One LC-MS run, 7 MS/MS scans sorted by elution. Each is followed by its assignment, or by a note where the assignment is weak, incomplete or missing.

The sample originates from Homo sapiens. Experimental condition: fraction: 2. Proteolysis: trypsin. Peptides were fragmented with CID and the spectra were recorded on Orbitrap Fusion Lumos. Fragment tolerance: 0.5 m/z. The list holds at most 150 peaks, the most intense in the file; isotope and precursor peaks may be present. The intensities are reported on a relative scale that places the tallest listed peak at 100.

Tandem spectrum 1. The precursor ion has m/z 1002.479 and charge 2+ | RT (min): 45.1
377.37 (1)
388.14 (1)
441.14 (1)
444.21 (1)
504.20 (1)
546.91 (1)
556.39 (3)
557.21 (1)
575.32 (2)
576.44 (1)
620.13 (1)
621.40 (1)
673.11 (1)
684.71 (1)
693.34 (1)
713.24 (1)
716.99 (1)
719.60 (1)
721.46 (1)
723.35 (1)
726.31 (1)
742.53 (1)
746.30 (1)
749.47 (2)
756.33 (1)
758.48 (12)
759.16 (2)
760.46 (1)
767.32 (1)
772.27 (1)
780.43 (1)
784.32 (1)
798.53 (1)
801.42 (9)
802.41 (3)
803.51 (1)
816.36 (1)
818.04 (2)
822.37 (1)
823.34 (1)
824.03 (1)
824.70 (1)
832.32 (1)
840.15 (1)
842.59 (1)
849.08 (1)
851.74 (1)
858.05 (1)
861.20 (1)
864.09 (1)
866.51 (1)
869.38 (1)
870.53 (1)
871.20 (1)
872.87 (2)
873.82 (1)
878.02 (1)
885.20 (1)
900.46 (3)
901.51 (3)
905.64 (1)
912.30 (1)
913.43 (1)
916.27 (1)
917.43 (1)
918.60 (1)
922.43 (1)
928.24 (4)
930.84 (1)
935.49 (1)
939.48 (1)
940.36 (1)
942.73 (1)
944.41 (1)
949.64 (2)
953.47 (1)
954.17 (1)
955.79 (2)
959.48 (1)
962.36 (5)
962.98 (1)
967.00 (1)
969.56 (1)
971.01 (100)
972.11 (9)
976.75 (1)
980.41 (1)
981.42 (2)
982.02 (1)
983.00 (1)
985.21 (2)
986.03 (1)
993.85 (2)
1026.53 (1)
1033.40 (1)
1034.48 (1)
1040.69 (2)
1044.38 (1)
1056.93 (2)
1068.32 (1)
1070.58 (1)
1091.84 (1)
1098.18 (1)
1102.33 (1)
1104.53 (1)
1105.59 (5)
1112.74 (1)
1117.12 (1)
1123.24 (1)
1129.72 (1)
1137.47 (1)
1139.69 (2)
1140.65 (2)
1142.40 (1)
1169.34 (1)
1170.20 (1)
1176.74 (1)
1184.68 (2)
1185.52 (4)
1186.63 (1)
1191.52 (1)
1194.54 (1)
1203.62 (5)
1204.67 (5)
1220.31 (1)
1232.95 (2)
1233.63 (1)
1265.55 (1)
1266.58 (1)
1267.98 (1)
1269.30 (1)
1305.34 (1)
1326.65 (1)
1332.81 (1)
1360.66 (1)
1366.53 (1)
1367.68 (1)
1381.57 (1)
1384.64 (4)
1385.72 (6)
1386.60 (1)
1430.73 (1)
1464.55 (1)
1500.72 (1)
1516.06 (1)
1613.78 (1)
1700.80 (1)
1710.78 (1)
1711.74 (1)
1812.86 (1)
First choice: [+229.1629]-M[+15.9949]QDAENVAVPEAAEER, highly likely, 90%
From protein: Eukaryotic translation initiation factor 3 subunit B (EIF3B, P55884)
Protein positions: 1-16
Precursor neutral mass: 2002.943 Da
Order not fixed by the main ion series: M1-D3, A4-E5, N6-A8, P10-E11, A12-R16
Labelled peaks: 575.32: y5, 801.42: y7, 900.46: y8, 1184.68: y11, 1384.64: y13, 1203.62: b9, 1185.52: b9-H2O

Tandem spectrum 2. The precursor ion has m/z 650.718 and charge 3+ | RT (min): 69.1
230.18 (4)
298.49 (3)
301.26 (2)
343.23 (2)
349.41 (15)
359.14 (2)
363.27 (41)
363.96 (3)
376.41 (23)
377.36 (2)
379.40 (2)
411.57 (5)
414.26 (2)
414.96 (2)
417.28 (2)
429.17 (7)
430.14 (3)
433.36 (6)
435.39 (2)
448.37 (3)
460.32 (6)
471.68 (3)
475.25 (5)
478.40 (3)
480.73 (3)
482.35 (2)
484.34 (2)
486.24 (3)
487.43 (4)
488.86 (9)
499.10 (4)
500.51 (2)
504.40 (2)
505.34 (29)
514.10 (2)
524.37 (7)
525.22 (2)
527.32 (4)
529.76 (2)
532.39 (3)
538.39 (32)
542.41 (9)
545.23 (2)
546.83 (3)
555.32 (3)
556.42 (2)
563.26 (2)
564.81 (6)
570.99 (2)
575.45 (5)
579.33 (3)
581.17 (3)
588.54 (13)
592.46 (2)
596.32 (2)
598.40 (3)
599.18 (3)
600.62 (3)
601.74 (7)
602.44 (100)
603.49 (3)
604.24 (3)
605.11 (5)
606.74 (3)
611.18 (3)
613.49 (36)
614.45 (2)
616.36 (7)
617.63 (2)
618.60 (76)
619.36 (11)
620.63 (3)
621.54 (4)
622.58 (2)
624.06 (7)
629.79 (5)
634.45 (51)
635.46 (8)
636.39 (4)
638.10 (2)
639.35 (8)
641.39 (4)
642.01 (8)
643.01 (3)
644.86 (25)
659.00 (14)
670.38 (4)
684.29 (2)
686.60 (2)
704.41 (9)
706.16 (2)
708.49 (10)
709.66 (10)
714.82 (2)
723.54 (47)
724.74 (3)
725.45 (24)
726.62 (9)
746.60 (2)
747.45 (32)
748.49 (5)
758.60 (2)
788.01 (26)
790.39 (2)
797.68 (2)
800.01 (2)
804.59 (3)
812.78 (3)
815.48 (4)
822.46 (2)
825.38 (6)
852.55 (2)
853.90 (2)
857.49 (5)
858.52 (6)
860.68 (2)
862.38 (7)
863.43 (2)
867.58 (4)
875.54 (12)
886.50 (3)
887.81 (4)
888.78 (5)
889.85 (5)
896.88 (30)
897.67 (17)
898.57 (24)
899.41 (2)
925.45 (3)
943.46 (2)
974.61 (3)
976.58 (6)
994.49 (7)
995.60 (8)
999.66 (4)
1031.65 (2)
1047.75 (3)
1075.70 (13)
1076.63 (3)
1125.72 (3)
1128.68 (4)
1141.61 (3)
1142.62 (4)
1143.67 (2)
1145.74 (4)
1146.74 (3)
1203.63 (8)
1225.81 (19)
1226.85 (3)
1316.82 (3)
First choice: [+229.1629]-LRPEPPGVQLEEK[+229.1629], almost certain, 99%
From protein: Phosphatidate phosphatase LPIN3 (LPIN3, Q9BQK8)
Protein positions: 180-192
Precursor neutral mass: 1949.132 Da
Order not fixed by the main ion series: R2-E4
Labelled peaks: 376.41: y1, 505.34: y2, 634.45: y3, 747.45: y4, 875.54: y5, 974.61: y6, 1031.65: y7, 1128.68: y8, 1225.81: y9, 613.49: y9^2+, 343.23: b1, 725.45: b4, 363.27: b4^2+, 976.58: b7, 488.86: b7^2+, 1075.70: b8, 538.39: b8^2+, 1203.63: b9, 602.44: b9^2+, 1316.82: b10, 659.00: b10^2+, 723.54: b11^2+, 788.01: b12^2+, 616.36: y3-H2O, 857.49: y5-H2O, 482.35: b2-NH3, 708.49: b4-NH3, 644.86: precursor-H2O^3+, 377.36: y1 M+1, 635.46: y3 M+1, 748.49: y4 M+1, 1076.63: b8 M+1, 1226.85: y9 M+1

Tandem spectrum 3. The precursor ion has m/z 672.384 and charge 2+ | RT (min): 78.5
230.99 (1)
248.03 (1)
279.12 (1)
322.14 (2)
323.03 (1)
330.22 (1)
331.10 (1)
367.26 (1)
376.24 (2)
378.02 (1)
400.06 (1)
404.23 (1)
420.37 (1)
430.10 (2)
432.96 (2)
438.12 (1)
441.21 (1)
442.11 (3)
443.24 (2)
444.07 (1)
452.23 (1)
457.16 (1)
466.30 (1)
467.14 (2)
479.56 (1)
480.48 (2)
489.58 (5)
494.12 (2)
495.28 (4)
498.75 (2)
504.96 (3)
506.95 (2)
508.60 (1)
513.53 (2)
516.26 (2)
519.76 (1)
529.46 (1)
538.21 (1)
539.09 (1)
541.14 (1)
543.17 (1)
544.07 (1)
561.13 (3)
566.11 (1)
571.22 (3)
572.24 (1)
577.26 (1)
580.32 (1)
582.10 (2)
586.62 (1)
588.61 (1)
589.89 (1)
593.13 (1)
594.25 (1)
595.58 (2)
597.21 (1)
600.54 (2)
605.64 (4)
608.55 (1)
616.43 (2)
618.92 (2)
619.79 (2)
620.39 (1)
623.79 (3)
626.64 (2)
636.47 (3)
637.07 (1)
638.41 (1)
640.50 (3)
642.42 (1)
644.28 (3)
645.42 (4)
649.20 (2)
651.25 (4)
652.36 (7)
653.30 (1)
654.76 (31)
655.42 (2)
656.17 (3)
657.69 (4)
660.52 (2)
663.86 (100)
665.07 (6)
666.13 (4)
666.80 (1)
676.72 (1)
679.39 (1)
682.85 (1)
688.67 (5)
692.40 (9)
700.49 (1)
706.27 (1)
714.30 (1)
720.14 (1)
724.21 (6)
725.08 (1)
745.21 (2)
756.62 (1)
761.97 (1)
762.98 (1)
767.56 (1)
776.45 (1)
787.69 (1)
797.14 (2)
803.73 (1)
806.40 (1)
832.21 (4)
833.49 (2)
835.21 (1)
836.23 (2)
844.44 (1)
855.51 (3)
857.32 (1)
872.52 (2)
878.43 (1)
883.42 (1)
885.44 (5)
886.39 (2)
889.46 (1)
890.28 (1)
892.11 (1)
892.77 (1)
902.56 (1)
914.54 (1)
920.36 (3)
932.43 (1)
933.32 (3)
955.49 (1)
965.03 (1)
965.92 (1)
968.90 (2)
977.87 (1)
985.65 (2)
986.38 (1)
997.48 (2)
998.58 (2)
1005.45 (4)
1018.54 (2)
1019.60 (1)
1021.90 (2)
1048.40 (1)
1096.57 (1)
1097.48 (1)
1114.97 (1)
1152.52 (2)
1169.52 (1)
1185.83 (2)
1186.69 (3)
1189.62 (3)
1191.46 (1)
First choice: [+229.1629]-EAFDYIK[+229.1629], highly likely, 95%
From protein: Dual specificity protein phosphatase 5 (DUSP5, Q16690)
Protein positions: 288-294
Precursor neutral mass: 1342.753 Da
Order not fixed by the main ion series: E1-A2, F3-D4, I6-K7
Labelled peaks: 489.58: y2, 652.36: y3, 430.10: b2, 692.40: b4, 855.51: b5, 663.86: precursor-H2O^2+, 653.30: y3 M+1

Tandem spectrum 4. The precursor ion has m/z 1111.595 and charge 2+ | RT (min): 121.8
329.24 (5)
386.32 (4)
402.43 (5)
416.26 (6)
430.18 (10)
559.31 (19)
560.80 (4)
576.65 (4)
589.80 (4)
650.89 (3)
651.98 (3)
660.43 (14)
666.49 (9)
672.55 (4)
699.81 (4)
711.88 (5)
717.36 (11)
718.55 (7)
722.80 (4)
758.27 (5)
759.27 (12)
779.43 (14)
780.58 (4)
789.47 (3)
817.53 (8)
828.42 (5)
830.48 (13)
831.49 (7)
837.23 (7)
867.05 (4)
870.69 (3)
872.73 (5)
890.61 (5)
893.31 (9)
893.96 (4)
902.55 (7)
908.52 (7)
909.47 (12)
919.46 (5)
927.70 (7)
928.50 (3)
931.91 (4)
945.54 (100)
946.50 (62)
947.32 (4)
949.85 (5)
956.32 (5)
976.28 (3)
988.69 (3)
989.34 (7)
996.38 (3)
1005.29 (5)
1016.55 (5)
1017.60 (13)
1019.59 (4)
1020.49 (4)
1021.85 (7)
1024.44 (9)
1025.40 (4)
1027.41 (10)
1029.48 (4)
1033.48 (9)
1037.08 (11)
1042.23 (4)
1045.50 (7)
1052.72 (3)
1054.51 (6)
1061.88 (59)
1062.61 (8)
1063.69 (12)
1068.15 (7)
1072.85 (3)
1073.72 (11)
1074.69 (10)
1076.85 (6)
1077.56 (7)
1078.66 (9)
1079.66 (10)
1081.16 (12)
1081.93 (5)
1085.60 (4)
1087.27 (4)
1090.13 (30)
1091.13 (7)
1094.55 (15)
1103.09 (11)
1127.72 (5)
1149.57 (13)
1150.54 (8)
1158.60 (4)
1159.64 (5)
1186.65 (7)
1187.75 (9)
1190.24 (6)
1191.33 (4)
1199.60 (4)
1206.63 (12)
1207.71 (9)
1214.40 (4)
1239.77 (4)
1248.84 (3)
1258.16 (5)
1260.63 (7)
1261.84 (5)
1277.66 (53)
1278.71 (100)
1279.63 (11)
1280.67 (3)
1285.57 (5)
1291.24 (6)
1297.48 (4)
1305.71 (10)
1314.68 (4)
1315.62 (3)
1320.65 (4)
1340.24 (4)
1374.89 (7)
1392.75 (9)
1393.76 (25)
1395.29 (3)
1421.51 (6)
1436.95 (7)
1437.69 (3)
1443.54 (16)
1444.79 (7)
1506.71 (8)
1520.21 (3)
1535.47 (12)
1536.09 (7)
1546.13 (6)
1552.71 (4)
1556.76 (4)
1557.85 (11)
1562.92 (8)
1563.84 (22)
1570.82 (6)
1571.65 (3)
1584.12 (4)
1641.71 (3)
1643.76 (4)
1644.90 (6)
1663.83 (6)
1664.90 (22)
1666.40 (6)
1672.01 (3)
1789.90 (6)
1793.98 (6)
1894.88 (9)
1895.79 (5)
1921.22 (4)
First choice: [+229.1629]-VTETGLDAGLQELSYLQR, almost certain, 99%
From protein: F-box/LRR-repeat protein 12 (FBXL12, Q9NXK8)
Protein positions: 189-206
Precursor neutral mass: 2221.175 Da
Order not fixed by the main ion series: L16-R18
Labelled peaks: 416.26: y3, 666.49: y5, 779.43: y6, 908.52: y7, 1149.57: y9, 1206.63: y10, 1277.66: y11, 1392.75: y12, 1663.83: y15, 329.24: b1, 430.18: b2, 559.31: b3, 660.43: b4, 717.36: b5, 830.48: b6, 945.54: b7, 1016.55: b8, 1186.65: b10, 1314.68: b11, 1556.76: b13, 1643.76: b14, 1019.59: y8-NH3, 1260.63: y11-NH3, 1789.90: b15-NH3, 1158.60: a10, 780.58: y6 M+1, 831.49: b6 M+1, 946.50: b7 M+1, 1150.54: y9 M+1, 1207.71: y10 M+1, 1315.62: b11 M+1

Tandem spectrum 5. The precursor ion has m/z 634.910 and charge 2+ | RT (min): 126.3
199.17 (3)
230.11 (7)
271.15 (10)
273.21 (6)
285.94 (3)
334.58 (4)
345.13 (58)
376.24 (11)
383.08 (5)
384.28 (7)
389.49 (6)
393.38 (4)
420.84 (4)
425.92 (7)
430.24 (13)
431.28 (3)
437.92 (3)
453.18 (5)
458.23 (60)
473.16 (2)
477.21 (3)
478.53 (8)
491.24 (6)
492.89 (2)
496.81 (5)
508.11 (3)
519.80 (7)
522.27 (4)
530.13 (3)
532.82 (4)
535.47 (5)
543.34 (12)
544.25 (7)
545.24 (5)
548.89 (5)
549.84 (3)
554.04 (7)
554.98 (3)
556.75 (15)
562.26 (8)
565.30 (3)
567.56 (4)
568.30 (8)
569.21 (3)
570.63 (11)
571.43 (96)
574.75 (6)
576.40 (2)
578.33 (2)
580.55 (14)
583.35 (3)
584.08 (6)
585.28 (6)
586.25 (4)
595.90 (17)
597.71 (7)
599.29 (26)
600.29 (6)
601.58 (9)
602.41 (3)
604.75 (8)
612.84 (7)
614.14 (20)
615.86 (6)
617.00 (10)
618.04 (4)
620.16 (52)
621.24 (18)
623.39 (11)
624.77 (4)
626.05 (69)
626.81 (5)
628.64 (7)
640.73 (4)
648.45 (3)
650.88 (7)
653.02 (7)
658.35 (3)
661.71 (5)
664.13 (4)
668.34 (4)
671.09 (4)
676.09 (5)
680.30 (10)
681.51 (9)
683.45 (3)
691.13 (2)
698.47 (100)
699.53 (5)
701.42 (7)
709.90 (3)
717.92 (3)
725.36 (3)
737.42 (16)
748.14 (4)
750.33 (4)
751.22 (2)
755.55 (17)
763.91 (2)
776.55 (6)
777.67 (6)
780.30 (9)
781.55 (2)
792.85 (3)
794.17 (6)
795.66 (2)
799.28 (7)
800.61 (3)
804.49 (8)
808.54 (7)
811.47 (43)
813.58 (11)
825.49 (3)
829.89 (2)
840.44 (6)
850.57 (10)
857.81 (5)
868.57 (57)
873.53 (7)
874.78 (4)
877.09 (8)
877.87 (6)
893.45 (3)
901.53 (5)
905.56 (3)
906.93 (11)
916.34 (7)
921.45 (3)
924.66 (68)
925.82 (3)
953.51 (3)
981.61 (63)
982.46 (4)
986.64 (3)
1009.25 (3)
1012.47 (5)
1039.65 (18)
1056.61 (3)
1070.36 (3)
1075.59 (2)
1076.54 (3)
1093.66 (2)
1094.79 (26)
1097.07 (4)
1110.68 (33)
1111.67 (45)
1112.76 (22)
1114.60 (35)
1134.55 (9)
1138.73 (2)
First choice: [+229.1629]-DLLPSLLLR, almost certain, 99%
From protein: Intermembrane lipid transfer protein VPS13B (VPS13B, Q7Z7G8)
Protein positions: 3308-3316
Precursor neutral mass: 1267.805 Da
Order not fixed by the main ion series: none
Labelled peaks: 601.58: y5, 698.47: y6, 811.47: y7, 924.66: y8, 345.13: b1, 458.23: b2, 571.43: b3, 668.34: b4, 755.55: b5, 868.57: b6, 981.61: b7, 1094.79: b8, 271.15: y2-NH3, 737.42: b5-H2O, 850.57: b6-H2O, 430.24: a2, 543.34: a3, 626.05: precursor-H2O^2+, 602.41: y5 M+1, 699.53: y6 M+1, 925.82: y8 M+1, 982.46: b7 M+1

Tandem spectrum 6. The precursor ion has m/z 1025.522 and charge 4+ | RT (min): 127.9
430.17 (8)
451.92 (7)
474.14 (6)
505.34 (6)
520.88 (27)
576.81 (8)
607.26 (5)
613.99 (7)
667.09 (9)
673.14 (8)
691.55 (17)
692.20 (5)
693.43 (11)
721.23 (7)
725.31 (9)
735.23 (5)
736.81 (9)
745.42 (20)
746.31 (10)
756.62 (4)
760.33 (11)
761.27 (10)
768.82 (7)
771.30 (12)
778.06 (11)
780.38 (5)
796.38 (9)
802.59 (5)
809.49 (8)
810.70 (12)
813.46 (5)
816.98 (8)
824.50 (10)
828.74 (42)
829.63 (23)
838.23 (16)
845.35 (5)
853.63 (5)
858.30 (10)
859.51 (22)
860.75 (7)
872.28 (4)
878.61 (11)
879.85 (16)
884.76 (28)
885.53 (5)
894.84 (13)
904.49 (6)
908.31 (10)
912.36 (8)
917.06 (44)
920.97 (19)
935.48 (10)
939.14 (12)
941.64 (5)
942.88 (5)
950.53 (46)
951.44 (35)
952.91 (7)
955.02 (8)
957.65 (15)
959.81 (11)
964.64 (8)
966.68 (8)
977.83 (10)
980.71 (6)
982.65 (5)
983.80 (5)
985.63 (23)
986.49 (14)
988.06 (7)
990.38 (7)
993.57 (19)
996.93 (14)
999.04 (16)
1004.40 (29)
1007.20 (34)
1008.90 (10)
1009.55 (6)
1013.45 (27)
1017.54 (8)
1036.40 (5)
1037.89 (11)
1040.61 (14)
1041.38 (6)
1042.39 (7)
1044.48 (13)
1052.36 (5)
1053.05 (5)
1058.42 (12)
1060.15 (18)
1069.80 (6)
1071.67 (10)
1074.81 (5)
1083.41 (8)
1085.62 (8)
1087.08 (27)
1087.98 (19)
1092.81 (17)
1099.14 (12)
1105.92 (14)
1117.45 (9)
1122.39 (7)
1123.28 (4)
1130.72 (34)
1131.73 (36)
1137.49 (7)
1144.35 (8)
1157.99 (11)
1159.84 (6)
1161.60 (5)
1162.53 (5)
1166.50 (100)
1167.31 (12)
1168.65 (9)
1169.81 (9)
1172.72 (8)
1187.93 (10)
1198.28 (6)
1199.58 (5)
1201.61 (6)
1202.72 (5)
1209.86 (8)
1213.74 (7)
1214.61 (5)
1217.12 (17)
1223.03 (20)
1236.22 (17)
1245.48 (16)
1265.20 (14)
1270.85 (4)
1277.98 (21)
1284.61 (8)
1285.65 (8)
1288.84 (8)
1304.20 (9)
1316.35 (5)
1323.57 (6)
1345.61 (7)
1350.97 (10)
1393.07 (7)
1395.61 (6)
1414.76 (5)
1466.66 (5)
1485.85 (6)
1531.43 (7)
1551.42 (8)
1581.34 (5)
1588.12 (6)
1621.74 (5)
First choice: [+229.1629]-AQSTQPVVQDADWLASC[+57.0215]NPDALFQEDSYK[+229.1629]K[+229.1629], highly likely, 90%
From protein: Chromodomain-helicase-DNA-binding protein 7 (CHD7, Q9P2D1)
Protein positions: 1700-1729
Precursor neutral mass: 4098.059 Da
Order not fixed by the main ion series: A1-Q5, P6-V7, D10-W13, S16-C17, N18-K30
Labelled peaks: 1007.20: y13^2+, 1130.72: y15^2+, 1166.50: y16^2+, 1223.03: y17^2+, 745.42: b5, 941.64: b7, 1040.61: b8, 1168.65: b9, 878.61: y3-H2O, 824.50: b6-H2O, 746.31: b5 M+1

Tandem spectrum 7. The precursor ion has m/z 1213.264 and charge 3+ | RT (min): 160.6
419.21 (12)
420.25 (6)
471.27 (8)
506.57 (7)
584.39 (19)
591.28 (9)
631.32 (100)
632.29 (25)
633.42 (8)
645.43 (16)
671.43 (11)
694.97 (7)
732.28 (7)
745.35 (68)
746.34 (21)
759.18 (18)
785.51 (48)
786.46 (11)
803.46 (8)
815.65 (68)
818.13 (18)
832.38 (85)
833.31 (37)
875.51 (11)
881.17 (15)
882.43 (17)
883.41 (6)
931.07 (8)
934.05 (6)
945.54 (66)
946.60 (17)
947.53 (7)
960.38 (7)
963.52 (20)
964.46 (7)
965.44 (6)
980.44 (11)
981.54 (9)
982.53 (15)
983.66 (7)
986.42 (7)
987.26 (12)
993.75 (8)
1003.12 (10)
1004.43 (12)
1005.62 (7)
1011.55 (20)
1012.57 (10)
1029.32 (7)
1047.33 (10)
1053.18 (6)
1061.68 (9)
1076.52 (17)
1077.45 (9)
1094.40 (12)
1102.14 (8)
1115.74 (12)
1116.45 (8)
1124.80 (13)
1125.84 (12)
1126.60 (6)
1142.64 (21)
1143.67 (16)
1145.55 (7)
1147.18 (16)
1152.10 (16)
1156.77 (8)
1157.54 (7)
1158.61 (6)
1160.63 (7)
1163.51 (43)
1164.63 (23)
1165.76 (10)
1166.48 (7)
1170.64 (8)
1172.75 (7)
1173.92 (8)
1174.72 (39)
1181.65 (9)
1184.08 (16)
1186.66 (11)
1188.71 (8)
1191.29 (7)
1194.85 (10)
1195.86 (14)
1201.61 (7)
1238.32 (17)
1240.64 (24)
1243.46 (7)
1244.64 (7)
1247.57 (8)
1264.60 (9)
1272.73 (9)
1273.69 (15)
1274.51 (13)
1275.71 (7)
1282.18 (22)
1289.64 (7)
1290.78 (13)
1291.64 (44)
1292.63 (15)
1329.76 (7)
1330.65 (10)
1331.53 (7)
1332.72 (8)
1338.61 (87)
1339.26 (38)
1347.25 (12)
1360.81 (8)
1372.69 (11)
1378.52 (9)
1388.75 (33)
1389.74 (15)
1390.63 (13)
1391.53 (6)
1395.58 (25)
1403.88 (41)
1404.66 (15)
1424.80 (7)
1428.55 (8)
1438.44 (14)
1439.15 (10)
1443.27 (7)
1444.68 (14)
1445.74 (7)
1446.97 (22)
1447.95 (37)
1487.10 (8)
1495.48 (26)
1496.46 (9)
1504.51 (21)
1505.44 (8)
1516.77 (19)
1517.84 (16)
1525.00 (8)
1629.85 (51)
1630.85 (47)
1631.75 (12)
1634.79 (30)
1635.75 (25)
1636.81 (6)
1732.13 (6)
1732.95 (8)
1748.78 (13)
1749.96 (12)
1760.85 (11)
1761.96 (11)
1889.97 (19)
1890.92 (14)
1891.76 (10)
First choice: [+229.1629]-QLLSNPEMM[+15.9949]VQIMENPFVQSMLSNPDLMR, more likely than not, 70%; else [+229.1629]-QLLSNPEM[+15.9949]MVQIMENPFVQSMLSNPDLMR, less likely, 30%
From protein: Ubiquilin-1 (UBQLN1, Q9UMX0)
Protein positions: 178-206
Precursor neutral mass: 3636.770 Da
Labelled peaks (top candidate): 419.21: y3, 631.32: y5, 745.35: y6, 832.38: y7, 1076.52: y9, 1163.51: y10, 1291.64: y11, 1390.63: y12, 1634.79: y14, 818.13: y14^2+, 1748.78: y15, 1061.68: y18^2+, 471.27: b2, 584.39: b3, 671.43: b4, 785.51: b5, 882.43: b6, 1011.55: b7, 1142.64: b8, 1289.64: b9, 1388.75: b10, 1516.77: b11, 1629.85: b12, 815.65: b12^2+, 1760.85: b13, 1889.97: b14, 1124.80: b17^2+, 1238.32: b19^2+, 1347.25: b21^2+, 1403.88: b22^2+, 1504.51: b24^2+, 1145.55: y10-H2O, 1372.69: y12-H2O, 1115.74: b17-H2O^2+, 945.54: y8 or b14^2+, 632.29: y5 M+1, 746.34: y6 M+1, 786.46: b5 M+1, 833.31: y7 M+1, 883.41: b6 M+1, 1012.57: b7 M+1, 1077.45: y9 M+1, 1143.67: b8 M+1, 1164.63: y10 M+1, 1292.63: y11 M+1, 1389.74: b10 M+1, 1391.53: y12 M+1, 1517.84: b11 M+1, 1630.85: b12 M+1, 1635.75: y14 M+1, 1749.96: y15 M+1, 1761.96: b13 M+1, 1890.92: b14 M+1